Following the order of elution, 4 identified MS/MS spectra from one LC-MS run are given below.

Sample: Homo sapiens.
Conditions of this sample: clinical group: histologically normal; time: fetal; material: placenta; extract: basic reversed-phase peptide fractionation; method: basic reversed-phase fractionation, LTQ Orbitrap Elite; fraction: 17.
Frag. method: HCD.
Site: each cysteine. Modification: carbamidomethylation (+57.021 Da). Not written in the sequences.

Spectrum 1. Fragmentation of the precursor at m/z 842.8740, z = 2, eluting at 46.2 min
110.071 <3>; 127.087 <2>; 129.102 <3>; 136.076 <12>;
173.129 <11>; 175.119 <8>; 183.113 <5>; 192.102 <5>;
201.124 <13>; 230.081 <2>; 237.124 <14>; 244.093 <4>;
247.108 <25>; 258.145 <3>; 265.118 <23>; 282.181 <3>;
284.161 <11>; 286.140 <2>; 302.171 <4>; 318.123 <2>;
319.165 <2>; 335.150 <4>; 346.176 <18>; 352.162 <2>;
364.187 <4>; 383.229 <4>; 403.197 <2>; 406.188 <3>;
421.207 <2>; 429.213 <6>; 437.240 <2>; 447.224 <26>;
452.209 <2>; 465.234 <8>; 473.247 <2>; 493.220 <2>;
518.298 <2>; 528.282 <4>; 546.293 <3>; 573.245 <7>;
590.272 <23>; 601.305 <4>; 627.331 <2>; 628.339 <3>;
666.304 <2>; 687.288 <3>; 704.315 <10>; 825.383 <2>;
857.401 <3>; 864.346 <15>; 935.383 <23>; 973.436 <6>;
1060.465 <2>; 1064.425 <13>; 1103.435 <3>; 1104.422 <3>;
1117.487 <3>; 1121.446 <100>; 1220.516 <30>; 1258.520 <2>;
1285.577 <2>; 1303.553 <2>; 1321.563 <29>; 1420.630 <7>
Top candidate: YTVTVGQ(deam)ACNPSACR
ID confidence: very high, 99%
Bonds covered: 13 of 14
Assigned peaks:
110.071 <3> ?; 127.087 <2> ?; 129.102 <3> ?; 136.076 <12> Imm-Y;
173.129 <11> int(TV-CO); 175.119 <8> y_1; 183.113 <5> int(TV-H2O); 192.102 <5> ?;
201.124 <13> int(TV); 230.081 <2> ?; 237.124 <14> a_2; 244.093 <4> ?;
247.108 <25> b_2-H2O; 258.145 <3> int(TVG); 265.118 <23> b_2; 282.181 <3> ?;
284.161 <11> int(TVT-H2O); 286.140 <2> int(VGQ(deam)); 302.171 <4> int(TVT); 318.123 <2> y_2-NH3;
319.165 <2> ?; 335.150 <4> y_2; 346.176 <18> b_3-H2O; 352.162 <2> ?;
364.187 <4> b_3; 383.229 <4> ?; 403.197 <2> ?; 406.188 <3> y_3;
421.207 <2> ?; 429.213 <6> ?; 437.240 <2> a_4; 447.224 <26> b_4-H2O;
452.209 <2> ?; 465.234 <8> b_4; 473.247 <2> ?; 493.220 <2> y_4;
518.298 <2> ?; 528.282 <4> ?; 546.293 <3> b_5-H2O; 573.245 <7> y_5-NH3;
590.272 <23> y_5; 601.305 <4> ?; 627.331 <2> ?; 628.339 <3> ?;
666.304 <2> ?; 687.288 <3> y_6-NH3; 704.315 <10> y_6; 825.383 <2> ?;
857.401 <3> ?; 864.346 <15> y_7; 935.383 <23> y_8; 973.436 <6> ?;
1060.465 <2> ?; 1064.425 <13> y_9; 1103.435 <3> y_10-H2O; 1104.422 <3> y_10-NH3;
1117.487 <3> ?; 1121.446 <100> y_10; 1220.516 <30> y_11; 1258.520 <2> ?;
1285.577 <2> ?; 1303.553 <2> y_12-H2O; 1321.563 <29> y_12; 1420.630 <7> y_13

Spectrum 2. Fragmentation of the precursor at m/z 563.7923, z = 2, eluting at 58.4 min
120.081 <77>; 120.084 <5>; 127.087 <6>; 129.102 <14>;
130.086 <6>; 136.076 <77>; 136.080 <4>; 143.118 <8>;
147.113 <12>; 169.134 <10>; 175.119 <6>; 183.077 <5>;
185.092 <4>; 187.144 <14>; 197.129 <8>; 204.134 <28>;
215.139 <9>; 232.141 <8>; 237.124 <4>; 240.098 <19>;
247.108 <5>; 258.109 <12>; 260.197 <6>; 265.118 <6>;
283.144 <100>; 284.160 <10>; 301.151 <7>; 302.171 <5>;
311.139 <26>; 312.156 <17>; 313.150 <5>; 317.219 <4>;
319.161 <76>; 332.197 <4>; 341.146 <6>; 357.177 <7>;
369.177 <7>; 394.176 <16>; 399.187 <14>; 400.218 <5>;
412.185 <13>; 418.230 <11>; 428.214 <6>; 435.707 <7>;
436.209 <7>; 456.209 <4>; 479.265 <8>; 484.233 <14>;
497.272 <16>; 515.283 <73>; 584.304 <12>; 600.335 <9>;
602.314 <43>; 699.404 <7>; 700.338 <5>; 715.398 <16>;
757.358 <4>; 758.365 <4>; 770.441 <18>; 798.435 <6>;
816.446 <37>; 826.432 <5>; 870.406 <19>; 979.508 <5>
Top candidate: FYTLSPVDGK
ID confidence: very high, 99%
Bonds covered: 9 of 9
Assigned peaks:
120.081 <77> Imm-F; 120.084 <5> ?; 127.087 <6> ?; 129.102 <14> y_1-H2O;
130.086 <6> y_1-NH3; 136.076 <77> Imm-Y; 136.080 <4> ?; 143.118 <8> ?;
147.113 <12> y_1; 169.134 <10> int(PV-CO); 175.119 <6> ?; 183.077 <5> ?;
185.092 <4> int(SP); 187.144 <14> int(TL-CO); 197.129 <8> int(PV); 204.134 <28> y_2;
215.139 <9> int(TL); 232.141 <8> ?; 237.124 <4> int(YT-CO); 240.098 <19> ?;
247.108 <5> int(YT-H2O); 258.109 <12> ?; 260.197 <6> ?; 265.118 <6> int(YT);
283.144 <100> a_2; 284.160 <10> int(SPV); 301.151 <7> y_3-H2O; 302.171 <5> int(TLS);
311.139 <26> b_2; 312.156 <17> int(PVD); 313.150 <5> ?; 317.219 <4> ?;
319.161 <76> y_3; 332.197 <4> ?; 341.146 <6> ?; 357.177 <7> ?;
369.177 <7> int(PVDG); 394.176 <16> b_3-H2O; 399.187 <14> int(SPVD); 400.218 <5> y_4-H2O;
412.185 <13> b_3; 418.230 <11> y_4; 428.214 <6> ?; 435.707 <7> ?;
436.209 <7> ?; 456.209 <4> ?; 479.265 <8> ?; 484.233 <14> ?;
497.272 <16> y_5-H2O; 515.283 <73> y_5; 584.304 <12> y_6-H2O; 600.335 <9> ?;
602.314 <43> y_6; 699.404 <7> ?; 700.338 <5> ?; 715.398 <16> y_7;
757.358 <4> ?; 758.365 <4> ?; 770.441 <18> ?; 798.435 <6> y_8-H2O;
816.446 <37> y_8; 826.432 <5> ?; 870.406 <19> ?; 979.508 <5> y_9

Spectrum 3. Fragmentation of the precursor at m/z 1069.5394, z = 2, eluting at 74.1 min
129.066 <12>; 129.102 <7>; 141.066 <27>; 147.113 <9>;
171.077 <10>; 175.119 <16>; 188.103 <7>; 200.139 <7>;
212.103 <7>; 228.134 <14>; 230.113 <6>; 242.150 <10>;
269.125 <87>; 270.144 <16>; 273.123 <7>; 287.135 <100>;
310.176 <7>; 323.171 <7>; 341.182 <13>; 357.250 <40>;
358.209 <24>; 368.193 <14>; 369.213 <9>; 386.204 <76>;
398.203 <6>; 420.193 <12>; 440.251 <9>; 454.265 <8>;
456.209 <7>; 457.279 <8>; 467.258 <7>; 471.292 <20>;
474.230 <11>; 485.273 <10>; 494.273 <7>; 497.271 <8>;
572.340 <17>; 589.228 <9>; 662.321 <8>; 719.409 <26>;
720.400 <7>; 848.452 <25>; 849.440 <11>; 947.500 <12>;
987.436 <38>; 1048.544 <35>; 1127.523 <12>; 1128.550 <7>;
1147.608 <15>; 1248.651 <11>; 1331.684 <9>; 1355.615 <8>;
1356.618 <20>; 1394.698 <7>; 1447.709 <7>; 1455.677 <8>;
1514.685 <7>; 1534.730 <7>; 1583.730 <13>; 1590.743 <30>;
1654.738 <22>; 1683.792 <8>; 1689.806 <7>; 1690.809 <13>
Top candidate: GTQVVGSDM(ox)TVTVQFTNPLK
ID confidence: high, 90%
Bonds covered: 8 of 19
Assigned peaks:
129.066 <12> ?; 129.102 <7> y_1-H2O; 141.066 <27> b_2-H2O; 147.113 <9> y_1;
171.077 <10> ?; 175.119 <16> ?; 188.103 <7> ?; 200.139 <7> int(QV-CO);
212.103 <7> int(NP); 228.134 <14> int(QV); 230.113 <6> int(TQ); 242.150 <10> ?;
269.125 <87> b_3-H2O; 270.144 <16> ?; 273.123 <7> ?; 287.135 <100> b_3;
310.176 <7> ?; 323.171 <7> ?; 341.182 <13> ?; 357.250 <40> y_3;
358.209 <24> a_4; 368.193 <14> b_4-H2O; 369.213 <9> ?; 386.204 <76> b_4;
398.203 <6> ?; 420.193 <12> ?; 440.251 <9> ?; 454.265 <8> y_4-NH3;
456.209 <7> ?; 457.279 <8> a_5; 467.258 <7> b_5-H2O; 471.292 <20> y_4;
474.230 <11> ?; 485.273 <10> b_5; 494.273 <7> ?; 497.271 <8> ?;
572.340 <17> y_5; 589.228 <9> ?; 662.321 <8> ?; 719.409 <26> y_6;
720.400 <7> ?; 848.452 <25> ?; 849.440 <11> ?; 947.500 <12> ?;
987.436 <38> ?; 1048.544 <35> ?; 1127.523 <12> ?; 1128.550 <7> b_12-CH4SO;
1147.608 <15> ?; 1248.651 <11> ?; 1331.684 <9> ?; 1355.615 <8> ?;
1356.618 <20> ?; 1394.698 <7> ?; 1447.709 <7> ?; 1455.677 <8> ?;
1514.685 <7> ?; 1534.730 <7> ?; 1583.730 <13> ?; 1590.743 <30> ?;
1654.738 <22> ?; 1683.792 <8> ?; 1689.806 <7> ?; 1690.809 <13> ?

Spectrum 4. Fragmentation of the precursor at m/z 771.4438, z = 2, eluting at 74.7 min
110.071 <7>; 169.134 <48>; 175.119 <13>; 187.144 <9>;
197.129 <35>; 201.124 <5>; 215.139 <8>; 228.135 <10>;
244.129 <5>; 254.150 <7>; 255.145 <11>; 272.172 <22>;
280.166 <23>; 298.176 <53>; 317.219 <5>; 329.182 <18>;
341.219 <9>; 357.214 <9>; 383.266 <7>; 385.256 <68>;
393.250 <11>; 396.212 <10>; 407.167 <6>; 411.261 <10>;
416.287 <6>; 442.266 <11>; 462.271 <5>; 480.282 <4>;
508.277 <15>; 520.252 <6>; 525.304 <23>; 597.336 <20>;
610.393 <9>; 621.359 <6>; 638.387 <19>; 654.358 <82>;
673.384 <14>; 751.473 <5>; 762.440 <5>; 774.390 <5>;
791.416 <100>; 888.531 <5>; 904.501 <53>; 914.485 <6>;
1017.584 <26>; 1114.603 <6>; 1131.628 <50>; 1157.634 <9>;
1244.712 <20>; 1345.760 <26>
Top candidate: PVTLNLLHGPDLPR
ID confidence: very high, 99%
Bonds covered: 11 of 13
Assigned peaks:
110.071 <7> Imm-H; 169.134 <48> a_2; 175.119 <13> y_1; 187.144 <9> int(TL-CO);
197.129 <35> b_2; 201.124 <5> int(VT); 215.139 <8> int(TL); 228.135 <10> int(LN);
244.129 <5> ?; 254.150 <7> ?; 255.145 <11> y_2-NH3; 272.172 <22> y_2;
280.166 <23> b_3-H2O; 298.176 <53> b_3; 317.219 <5> ?; 329.182 <18> int(TLN);
341.219 <9> int(LNL); 357.214 <9> ?; 383.266 <7> a_4; 385.256 <68> y_3;
393.250 <11> b_4-H2O; 396.212 <10> y_7^2; 407.167 <6> int(HGPD); 411.261 <10> b_4;
416.287 <6> ?; 442.266 <11> int(TLNL); 462.271 <5> ?; 480.282 <4> ?;
508.277 <15> b_5-NH3; 520.252 <6> ?; 525.304 <23> b_5; 597.336 <20> y_5;
610.393 <9> a_6; 621.359 <6> b_6-NH3; 638.387 <19> b_6; 654.358 <82> y_6;
673.384 <14> y_12^2; 751.473 <5> b_7; 762.440 <5> prec-H2O^2; 774.390 <5> y_7-NH3;
791.416 <100> y_7; 888.531 <5> b_8; 904.501 <53> y_8; 914.485 <6> ?;
1017.584 <26> y_9; 1114.603 <6> y_10-NH3; 1131.628 <50> y_10; 1157.634 <9> b_11;
1244.712 <20> y_11; 1345.760 <26> y_12